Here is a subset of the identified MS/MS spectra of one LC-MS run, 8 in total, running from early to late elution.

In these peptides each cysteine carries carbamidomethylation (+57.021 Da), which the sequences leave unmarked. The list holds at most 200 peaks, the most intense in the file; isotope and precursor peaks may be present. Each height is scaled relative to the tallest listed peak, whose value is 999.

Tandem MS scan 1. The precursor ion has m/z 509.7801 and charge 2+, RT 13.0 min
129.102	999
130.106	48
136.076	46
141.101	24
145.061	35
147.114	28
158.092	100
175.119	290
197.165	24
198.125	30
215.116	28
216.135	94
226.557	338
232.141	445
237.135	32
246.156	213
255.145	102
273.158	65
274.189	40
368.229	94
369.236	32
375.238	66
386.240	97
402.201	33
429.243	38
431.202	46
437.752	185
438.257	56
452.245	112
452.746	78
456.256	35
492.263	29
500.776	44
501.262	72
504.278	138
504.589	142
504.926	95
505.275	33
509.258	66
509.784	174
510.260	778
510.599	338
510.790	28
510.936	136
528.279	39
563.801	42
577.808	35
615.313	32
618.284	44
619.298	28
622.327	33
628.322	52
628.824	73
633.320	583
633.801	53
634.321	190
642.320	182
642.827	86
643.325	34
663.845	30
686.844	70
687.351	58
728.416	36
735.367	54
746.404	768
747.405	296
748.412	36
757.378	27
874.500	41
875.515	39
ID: GSKLEETVR (99%)
Mods: none | Bond coverage: 7 of 8 | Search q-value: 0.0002 | Protein: Elongation factor 2 (FOMPIDRAFT_1023239, S8E972) | Protein positions: 812-820 | Observed mass: 1017.546 Da | Residues the ladder does not order: G1-S2
Ion assignments:
ion	m/z
b2	145.061
y1-NH3	158.092
y1	175.119
internal-SK-H2O	198.125
internal-SK	216.135
b3-H2O	255.145
b3	273.158
y2	274.189
b4-H2O	368.229
b4-H2O iso1	369.236
y3	375.238
b4	386.240
y7-NH3(2+)	429.243
y7(2+)	437.752
y7(2+) iso1	438.257
precursor-H2O(2+)	500.776
precursor-NH3(2+)	501.262
y4	504.278
y5-H2O	615.313
y5	633.320
y5 iso1	634.321
y6	746.404
y6 iso1	747.405
y6 iso2	748.412
y7	874.500

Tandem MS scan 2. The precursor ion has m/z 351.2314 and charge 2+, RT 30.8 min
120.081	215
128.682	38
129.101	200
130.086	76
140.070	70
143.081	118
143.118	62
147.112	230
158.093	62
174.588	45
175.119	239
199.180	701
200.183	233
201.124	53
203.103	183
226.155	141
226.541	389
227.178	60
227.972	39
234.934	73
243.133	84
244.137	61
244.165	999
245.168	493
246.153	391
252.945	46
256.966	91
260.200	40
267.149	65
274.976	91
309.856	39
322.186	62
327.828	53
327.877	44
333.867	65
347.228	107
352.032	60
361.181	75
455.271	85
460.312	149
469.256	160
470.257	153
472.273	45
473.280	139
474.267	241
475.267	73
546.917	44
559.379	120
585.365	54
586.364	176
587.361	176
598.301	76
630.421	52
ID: AAVLSLK (90%)
Mods: none | Bond coverage: 5 of 6 | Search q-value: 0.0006 | Observed mass: 700.448 Da | Residues the ladder does not order: S5-L6
Ion assignments:
ion	m/z
y1-H2O	129.101
y1-NH3	130.086
b2	143.081
y1	147.112
y3	347.228
y4	460.312
y5	559.379
y6	630.421

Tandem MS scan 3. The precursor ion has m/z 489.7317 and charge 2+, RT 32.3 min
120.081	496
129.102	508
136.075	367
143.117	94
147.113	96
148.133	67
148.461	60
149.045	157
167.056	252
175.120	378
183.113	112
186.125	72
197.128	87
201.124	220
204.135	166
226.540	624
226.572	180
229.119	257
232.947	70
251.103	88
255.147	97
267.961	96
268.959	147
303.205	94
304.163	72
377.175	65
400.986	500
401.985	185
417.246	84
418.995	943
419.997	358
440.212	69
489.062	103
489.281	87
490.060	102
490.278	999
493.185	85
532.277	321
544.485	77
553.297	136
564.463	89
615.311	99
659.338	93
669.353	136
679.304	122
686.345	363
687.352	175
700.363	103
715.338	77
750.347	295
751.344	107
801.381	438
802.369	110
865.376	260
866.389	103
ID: LDAM[Oxidation]DLER (99%)
Mods: oxidation on M4 | Bond coverage: 7 of 7 | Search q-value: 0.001 | Observed mass: 977.449 Da | Residues the ladder does not order: none
Ion assignments:
ion	m/z
y1	175.120
a2	201.124
b2	229.119
y2	304.163
y3	417.246
y4	532.277
y5-CH4SO	615.311
y5	679.304
y6-CH4SO	686.345
y6-CH4SO iso1	687.352
y6	750.347
y6 iso1	751.344
y7-CH4SO	801.381
y7	865.376

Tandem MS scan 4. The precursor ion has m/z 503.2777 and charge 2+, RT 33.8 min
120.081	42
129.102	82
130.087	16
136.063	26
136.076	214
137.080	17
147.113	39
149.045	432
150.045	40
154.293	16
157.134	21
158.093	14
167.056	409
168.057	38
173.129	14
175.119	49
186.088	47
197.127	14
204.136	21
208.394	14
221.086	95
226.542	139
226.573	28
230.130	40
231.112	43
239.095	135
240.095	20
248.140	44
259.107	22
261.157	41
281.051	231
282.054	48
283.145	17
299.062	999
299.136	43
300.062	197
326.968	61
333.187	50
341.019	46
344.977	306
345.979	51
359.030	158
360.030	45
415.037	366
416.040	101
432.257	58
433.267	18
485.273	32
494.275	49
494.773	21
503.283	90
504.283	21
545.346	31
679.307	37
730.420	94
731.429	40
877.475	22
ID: QFGQIVSAR (90%)
Mods: none | Bond coverage: 6 of 8 | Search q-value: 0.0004 | Observed mass: 1004.541 Da | Residues the ladder does not order: G3-Q4, S7-A8
Ion assignments:
ion	m/z
imm(F)	120.081
y1-NH3	158.093
y1	175.119
a2	248.140
b2-NH3	259.107
y3	333.187
y4	432.257
precursor-H2O(2+)	494.275
precursor-H2O(2+) iso1	494.773
y5	545.346
y7	730.420
y7 iso1	731.429
y8	877.475

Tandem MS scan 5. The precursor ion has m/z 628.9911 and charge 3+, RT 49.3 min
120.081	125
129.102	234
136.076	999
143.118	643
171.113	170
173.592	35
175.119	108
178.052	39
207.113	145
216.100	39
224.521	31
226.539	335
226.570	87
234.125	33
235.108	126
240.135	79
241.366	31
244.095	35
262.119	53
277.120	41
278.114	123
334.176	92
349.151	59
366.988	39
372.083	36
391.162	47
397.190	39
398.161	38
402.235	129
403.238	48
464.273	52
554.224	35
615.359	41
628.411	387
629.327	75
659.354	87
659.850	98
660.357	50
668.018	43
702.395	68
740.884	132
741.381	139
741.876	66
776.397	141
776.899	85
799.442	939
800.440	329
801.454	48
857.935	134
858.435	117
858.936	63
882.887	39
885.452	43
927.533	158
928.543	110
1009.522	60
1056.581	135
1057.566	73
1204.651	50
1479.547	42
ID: GIYAYNFEKPSAIQQR (99%)
Mods: none | Bond coverage: 10 of 15 | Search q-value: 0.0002 | Observed mass: 1883.951 Da | Residues the ladder does not order: G1-I2, N6-F7, A12-Q15
Ion assignments:
ion	m/z
imm(F)	120.081
imm(Y)	136.076
a2	143.118
b2	171.113
y1	175.119
internal-YA-CO	207.113
internal-NF-CO	234.125
internal-YA	235.108
internal-NF	262.119
internal-FE	277.120
internal-YN	278.114
b3	334.176
internal-AYN	349.151
internal-NFE	391.162
y8(2+)	464.273
internal-YNFE	554.224
y5	615.359
y11(2+)	659.354
y11(2+) iso1	659.850
y11(2+) iso2	660.357
y6	702.395
y12(2+)	740.884
y12(2+) iso1	741.381
y12(2+) iso2	741.876
y13(2+)	776.397
y13(2+) iso1	776.899
y7	799.442
y7 iso1	800.440
y14(2+)	857.935
y14(2+) iso1	858.435
y14(2+) iso2	858.936
y8	927.533
y8 iso1	928.543
y9	1056.581

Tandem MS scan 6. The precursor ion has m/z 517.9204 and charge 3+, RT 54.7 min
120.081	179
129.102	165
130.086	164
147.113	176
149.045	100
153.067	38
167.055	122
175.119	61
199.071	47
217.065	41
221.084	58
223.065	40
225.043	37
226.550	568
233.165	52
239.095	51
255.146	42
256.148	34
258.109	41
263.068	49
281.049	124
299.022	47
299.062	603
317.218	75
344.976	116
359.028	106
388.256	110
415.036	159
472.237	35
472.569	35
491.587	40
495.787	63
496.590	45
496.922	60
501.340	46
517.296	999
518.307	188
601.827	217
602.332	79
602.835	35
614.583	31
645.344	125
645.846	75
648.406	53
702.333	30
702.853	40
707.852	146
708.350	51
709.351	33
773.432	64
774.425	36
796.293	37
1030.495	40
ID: M[Oxidation]DSPDRADFLAGLK (99%)
Mods: oxidation on M1 | Bond coverage: 9 of 13 | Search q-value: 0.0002 | Protein: 2-hydroxyacid dehydrogenase (FOMPIDRAFT_1026385, S8DML3) | Protein positions: 30-43 | Observed mass: 1550.739 Da | Residues the ladder does not order: P4-D5, R6-D8, G12-L13
Ion assignments:
ion	m/z
imm(F)	120.081
y1-H2O	129.102
y1-NH3	130.086
y1	147.113
b2-CH4SO	199.071
b2	263.068
y3	317.218
y4	388.256
y9(2+)	495.787
precursor-CH4SO(3+)	496.590
precursor-CH4SO(3+) iso1	496.922
y5	501.340
y11(2+)	601.827
y11(2+) iso1	602.332
y11(2+) iso2	602.835
y12(2+)	645.344
y12(2+) iso1	645.846
y6	648.406
y13(2+)	702.853

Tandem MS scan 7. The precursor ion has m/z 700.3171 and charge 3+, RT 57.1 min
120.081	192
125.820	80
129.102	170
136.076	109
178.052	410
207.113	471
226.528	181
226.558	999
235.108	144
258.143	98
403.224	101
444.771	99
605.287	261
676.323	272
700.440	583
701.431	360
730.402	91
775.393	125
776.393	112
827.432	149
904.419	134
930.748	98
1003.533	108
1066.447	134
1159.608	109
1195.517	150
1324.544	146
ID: SFFSRYDYEEVASDGAQK (90%)
Mods: none | Bond coverage: 7 of 17 | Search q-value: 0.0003 | Observed mass: 2097.929 Da | Residues the ladder does not order: S1-F2, F3-Y8, S13-D14, G15-K18
Ion assignments:
ion	m/z
imm(F)	120.081
y1-H2O	129.102
imm(Y)	136.076
a2	207.113
b2	235.108
y2-NH3	258.143
y4	403.224
y6	605.287
y7	676.323
y8	775.393
y8 iso1	776.393
y9	904.419
b8	1066.447
b9	1195.517
b10	1324.544

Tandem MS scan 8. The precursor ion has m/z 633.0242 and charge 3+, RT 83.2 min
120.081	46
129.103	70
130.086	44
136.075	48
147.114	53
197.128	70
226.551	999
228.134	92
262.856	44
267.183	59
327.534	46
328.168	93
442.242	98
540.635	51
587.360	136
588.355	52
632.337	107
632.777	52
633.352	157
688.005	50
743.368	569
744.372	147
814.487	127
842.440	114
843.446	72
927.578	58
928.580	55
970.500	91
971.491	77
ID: RGIDVSDVQLNLPVMLK (90%)
Mods: none | Bond coverage: 7 of 16 | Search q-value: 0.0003 | Protein: Dihydrolipoyl dehydrogenase (FOMPIDRAFT_1026419, S8DJU4) | Protein positions: 104-120 | Observed mass: 1896.051 Da | Residues the ladder does not order: R1-D4, V5-D7, N11-L12, P13-L16
Ion assignments:
ion	m/z
y1-H2O	129.103
y1-NH3	130.086
y1	147.114
internal-PV	197.128
internal-VQ	228.134
internal-PVM	328.168
b4	442.242
y5	587.360
b7	743.368
b7 iso1	744.372
y7	814.487
b8	842.440
b8 iso1	843.446
y8	927.578
y8 iso1	928.580
b9	970.500

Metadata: The sample under study is from Fomitopsis pinicola. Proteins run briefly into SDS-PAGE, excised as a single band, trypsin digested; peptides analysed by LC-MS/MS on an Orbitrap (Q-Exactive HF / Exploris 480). Proteolytic enzyme: trypsin. The peptides were measured on Orbitrap Exploris 480.